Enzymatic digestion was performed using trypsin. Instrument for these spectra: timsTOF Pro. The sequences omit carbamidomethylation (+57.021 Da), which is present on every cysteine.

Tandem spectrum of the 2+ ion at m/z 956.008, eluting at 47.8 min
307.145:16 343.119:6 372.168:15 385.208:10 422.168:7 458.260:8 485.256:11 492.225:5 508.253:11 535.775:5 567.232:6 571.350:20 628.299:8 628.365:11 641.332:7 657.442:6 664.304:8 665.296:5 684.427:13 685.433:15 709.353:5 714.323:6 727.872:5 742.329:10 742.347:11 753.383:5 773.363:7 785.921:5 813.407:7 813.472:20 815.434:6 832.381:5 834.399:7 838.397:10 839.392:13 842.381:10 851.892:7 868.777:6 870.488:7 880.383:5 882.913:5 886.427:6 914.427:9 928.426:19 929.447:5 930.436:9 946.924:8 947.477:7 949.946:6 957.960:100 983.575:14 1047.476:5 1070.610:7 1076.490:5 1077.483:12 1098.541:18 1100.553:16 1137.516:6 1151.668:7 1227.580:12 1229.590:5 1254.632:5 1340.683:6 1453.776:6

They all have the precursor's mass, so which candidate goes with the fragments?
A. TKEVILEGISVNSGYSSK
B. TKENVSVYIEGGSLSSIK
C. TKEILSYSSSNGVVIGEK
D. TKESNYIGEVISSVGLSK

TKEVILEGISVNSGYSSK, option A.

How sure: 99%
Peak labels: int. NSGY (422.168) | b4 (458.260) | b5 (571.350) | y6 (628.299) | b6 (684.427) | y7 (742.329) | b7 (813.472) | b8 (870.488) | y9 (928.426) | parent-NH3^2 (947.477) | b9 (983.575) | b10 (1070.610) | y11 (1098.541) | b11-H2O (1151.668) | y12 (1227.580) | y13 (1340.683) | y14 (1453.776)